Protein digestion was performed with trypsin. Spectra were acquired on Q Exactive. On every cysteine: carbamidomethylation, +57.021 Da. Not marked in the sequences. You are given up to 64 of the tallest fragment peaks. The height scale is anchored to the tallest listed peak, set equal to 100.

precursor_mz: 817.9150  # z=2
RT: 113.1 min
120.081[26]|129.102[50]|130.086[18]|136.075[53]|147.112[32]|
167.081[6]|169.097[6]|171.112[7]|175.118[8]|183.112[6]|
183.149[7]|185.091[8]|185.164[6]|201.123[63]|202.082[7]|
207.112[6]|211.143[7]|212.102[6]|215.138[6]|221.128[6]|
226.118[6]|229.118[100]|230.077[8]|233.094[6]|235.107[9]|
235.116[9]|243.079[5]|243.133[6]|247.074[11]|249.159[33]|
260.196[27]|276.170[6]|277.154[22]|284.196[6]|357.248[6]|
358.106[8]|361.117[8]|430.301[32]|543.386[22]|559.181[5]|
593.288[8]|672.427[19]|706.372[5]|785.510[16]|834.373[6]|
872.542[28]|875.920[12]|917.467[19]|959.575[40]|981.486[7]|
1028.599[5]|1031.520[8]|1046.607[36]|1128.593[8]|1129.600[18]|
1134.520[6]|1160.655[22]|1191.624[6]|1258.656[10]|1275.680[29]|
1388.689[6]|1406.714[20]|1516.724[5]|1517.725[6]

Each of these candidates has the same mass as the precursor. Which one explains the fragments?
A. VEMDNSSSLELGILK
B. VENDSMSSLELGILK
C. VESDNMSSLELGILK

VEMDNSSSLELGILK, choice A. Counting the matched b and y ions gives 13 for A, 10 for B and 10 for C.

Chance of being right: 0.99
Assigned peaks: 229.12 -> b2, 201.12 -> a2, 129.10 -> y1-H2O, 959.58 -> y9, 1046.61 -> y10, 147.11 -> y1, 430.30 -> y4, 1275.68 -> y12, 872.54 -> y8, 260.20 -> y2, 543.39 -> y5, 1160.66 -> y11, 1406.71 -> y13, 672.43 -> y6, 130.09 -> y1-NH3, 785.51 -> y7, 247.07 -> int(MD), 1258.66 -> y12-NH3, 230.08 -> int(DN), 361.12 -> int(MDN), 202.08 -> int(NS), 171.11 -> int(LG), 215.14 -> int(LE-CO), 243.13 -> int(LE), 284.20 -> int(LGI), 1028.60 -> y10-H2O